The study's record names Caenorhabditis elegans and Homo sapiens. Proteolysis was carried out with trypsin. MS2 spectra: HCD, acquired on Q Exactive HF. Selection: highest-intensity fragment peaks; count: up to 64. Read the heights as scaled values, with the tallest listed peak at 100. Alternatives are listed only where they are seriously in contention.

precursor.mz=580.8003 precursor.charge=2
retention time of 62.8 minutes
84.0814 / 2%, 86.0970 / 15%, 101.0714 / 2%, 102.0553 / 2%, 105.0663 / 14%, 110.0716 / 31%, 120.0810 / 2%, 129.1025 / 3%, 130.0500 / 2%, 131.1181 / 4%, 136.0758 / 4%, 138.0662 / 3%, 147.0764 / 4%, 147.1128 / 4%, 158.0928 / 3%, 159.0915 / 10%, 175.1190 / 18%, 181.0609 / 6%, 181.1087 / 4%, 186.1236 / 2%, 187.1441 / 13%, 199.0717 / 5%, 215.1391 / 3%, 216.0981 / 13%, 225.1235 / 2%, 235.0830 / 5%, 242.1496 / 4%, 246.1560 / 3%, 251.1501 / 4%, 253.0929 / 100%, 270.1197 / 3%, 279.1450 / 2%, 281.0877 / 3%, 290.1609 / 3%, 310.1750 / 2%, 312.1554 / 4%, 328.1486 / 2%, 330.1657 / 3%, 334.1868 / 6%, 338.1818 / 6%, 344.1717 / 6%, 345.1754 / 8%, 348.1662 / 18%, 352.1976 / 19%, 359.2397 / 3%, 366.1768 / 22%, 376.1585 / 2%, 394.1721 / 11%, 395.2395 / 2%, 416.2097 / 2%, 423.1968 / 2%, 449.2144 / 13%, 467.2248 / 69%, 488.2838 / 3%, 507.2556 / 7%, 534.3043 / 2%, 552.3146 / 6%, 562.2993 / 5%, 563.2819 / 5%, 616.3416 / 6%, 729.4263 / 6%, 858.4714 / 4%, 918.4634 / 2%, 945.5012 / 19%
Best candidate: SQSELQELAR
Probability correct: 99%
Mods: none | Formula: C47H81N15O19 | Theoretical neutral mass: 1159.5833 Da | Intensity explained: 18% | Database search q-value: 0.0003 | Source protein: DUF4476 domain-containing protein (CELE_R148.3, Q8ITY8) | Residues: 648-657 | Organism: Caenorhabditis elegans | Precursor neutral mass: 1159.586 Da
Annotation:
84.0814 / 2% <?>, 86.0970 / 15% <L/I immonium>, 101.0714 / 2% <Q immonium>, 102.0553 / 2% <E immonium>, 105.0663 / 14% <?>, 110.0716 / 31% <?>, 120.0810 / 2% <?>, 129.1025 / 3% <?>, 130.0500 / 2% <?>, 131.1181 / 4% <?>, 136.0758 / 4% <?>, 138.0662 / 3% <?>, 147.0764 / 4% <?>, 147.1128 / 4% <?>, 158.0928 / 3% <y1-NH3>, 159.0915 / 10% <?>, 175.1190 / 18% <y1>, 181.0609 / 6% <?>, 181.1087 / 4% <?>, 186.1236 / 2% <?>, 187.1441 / 13% <?>, 199.0717 / 5% <b2-NH3>, 215.1391 / 3% <?>, 216.0981 / 13% <b2>, 225.1235 / 2% <?>, 235.0830 / 5% <?>, 242.1496 / 4% <?>, 246.1560 / 3% <y2>, 251.1501 / 4% <?>, 253.0929 / 100% <?>, 270.1197 / 3% <?>, 279.1450 / 2% <?>, 281.0877 / 3% <?>, 290.1609 / 3% <?>, 310.1750 / 2% <?>, 312.1554 / 4% <?>, 328.1486 / 2% <?>, 330.1657 / 3% <?>, 334.1868 / 6% <?>, 338.1818 / 6% <?>, 344.1717 / 6% <?>, 345.1754 / 8% <?>, 348.1662 / 18% <?>, 352.1976 / 19% <?>, 359.2397 / 3% <y3>, 366.1768 / 22% <?>, 376.1585 / 2% <?>, 394.1721 / 11% <?>, 395.2395 / 2% <?>, 416.2097 / 2% <?>, 423.1968 / 2% <?>, 449.2144 / 13% <?>, 467.2248 / 69% <?>, 488.2838 / 3% <y4>, 507.2556 / 7% <?>, 534.3043 / 2% <?>, 552.3146 / 6% <?>, 562.2993 / 5% <?>, 563.2819 / 5% <?>, 616.3416 / 6% <y5>, 729.4263 / 6% <y6>, 858.4714 / 4% <y7>, 918.4634 / 2% <?>, 945.5012 / 19% <y8>